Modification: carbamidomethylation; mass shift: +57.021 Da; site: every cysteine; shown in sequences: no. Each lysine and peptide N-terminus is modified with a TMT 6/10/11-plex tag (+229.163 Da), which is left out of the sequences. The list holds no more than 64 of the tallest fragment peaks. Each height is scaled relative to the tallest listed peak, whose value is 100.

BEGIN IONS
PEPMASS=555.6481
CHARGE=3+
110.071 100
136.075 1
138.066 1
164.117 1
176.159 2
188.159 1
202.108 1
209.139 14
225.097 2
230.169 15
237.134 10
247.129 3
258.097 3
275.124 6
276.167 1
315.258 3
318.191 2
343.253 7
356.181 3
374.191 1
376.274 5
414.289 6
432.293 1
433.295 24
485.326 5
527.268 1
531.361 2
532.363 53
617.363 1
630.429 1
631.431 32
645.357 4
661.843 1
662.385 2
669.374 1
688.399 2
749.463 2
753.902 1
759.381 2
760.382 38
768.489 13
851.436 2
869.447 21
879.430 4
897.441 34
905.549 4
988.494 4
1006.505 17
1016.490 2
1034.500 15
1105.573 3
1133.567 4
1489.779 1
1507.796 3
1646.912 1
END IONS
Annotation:
y1 +K	376.274
y2 +G	433.295
y3 +V	532.363
y4 +V	631.431
y5 +H	768.489
y6 +H	905.549
y10 2+	661.843
b1 +I	343.253
b2 +A	414.289
b3 +A	485.326
b4 +C	645.357
b5 +D	760.382
b6 +H	897.441
b7 +H	1034.500
b8 +V	1133.567
b6-H2O	879.430
b7-H2O	1016.490
a1	315.258
a4	617.363
a6	869.447
a7	1006.505
a8	1105.573
internal HV-CO	209.139
internal HV	237.134
internal HH-CO	247.129
internal HH	275.124
internal HHV	374.191
H immonium	110.071
intact tag	230.169
First choice: IAACDHHVVGK, probability 99%
Modified residues: only the fixed ones
Elemental formula: C67[13C]8H123N19[15N]2O19S
Monoisotopic mass: 1663.9234 Da
Mass error: -0.6 ppm
Explained intensity: 91%
Bonds covered: 10 of 10
Protein match: Peptidase C1A papain C-terminal domain-containing protein (NEMVEDRAFT_v1g191860, A7SNX0)
Organism: Nematostella vectensis
Observed mass: 1663.922 Da
Residues the ladder does not order: none

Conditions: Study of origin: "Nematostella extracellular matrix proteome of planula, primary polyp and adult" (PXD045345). The biological source of the sample is Nematostella vectensis. Sample details: material: decellularized mesoglea (extracellular matrix). Enzymatic digestion was performed using trypsin. Instrument for these spectra: Q Exactive.